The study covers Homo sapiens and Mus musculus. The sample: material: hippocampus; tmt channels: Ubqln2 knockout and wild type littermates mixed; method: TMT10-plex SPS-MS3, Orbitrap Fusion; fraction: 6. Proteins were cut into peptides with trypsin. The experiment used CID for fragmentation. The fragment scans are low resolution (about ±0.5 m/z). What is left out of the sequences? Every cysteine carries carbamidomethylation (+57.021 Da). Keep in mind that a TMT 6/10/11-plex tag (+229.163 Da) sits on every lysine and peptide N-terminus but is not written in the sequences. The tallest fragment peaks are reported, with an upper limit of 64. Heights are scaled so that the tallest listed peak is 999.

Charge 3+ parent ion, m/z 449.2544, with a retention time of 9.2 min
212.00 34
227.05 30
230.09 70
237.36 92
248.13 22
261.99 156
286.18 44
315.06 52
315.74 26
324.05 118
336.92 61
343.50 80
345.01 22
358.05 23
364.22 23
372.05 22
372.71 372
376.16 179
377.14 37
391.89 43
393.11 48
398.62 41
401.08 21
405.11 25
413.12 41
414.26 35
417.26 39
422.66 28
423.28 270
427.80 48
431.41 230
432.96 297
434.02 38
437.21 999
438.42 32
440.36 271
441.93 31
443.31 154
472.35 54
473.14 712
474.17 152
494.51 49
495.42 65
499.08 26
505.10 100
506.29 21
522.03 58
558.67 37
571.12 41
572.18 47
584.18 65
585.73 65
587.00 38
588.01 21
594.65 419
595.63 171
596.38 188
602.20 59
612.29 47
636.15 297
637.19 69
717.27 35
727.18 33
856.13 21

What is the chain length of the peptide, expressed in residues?
Its length is 7 residues.

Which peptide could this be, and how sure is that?
- QDRDEPK 98%

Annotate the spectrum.
237.36 = y2++ or b2++ | 372.71 = b4++ | 376.16 = y1 | 377.14 = y1 isotope | 437.21 = y5++ or b5++ | 443.31 = precursor-H2O+++ | 473.14 = y2 or b2 | 602.20 = y3 | 717.27 = y4